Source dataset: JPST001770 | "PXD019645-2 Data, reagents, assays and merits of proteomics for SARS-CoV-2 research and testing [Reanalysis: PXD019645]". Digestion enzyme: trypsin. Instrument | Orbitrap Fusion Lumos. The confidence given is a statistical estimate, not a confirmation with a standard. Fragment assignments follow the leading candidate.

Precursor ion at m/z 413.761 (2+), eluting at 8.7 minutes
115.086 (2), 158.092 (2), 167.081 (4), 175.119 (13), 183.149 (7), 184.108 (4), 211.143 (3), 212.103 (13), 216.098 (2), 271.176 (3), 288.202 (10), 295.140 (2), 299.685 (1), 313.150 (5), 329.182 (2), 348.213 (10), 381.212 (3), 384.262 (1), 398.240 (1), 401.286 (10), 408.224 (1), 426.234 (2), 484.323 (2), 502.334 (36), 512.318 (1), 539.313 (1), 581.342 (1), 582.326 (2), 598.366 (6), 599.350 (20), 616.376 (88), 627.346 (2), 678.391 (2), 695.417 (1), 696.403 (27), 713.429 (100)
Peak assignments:
175.12	y1 +R
288.20	y2 +L
401.29	y3 +L
502.33	y4 +T
616.38	y5 +N
713.43	y6 +P
211.14	b2 +LP
426.23	b4 +NT
539.31	b5 +L
158.09	y1-NH3
271.18	y2-NH3
384.26	y3-NH3
484.32	y4-H2O
598.37	y5-H2O
599.35	y5-NH3
299.69	y5-H2O^2
695.42	y6-H2O
696.40	y6-NH3
348.21	y6-H2O^2
408.22	b4-H2O
183.15	a2
398.24	a4
184.11	int. PN-CO
212.10	int. PN
216.10	int. NT
295.14	int. PNT-H2O
313.15	int. PNT
329.18	int. NTL
Likeliest peptide: LPNTLLR (confidence 99%)
Modifications: none; Theoretical neutral mass: 825.5072 Da; Intensity explained: 96%; Cleavages seen: 6 of 6; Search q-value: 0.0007; Order not fixed by the main ion series: none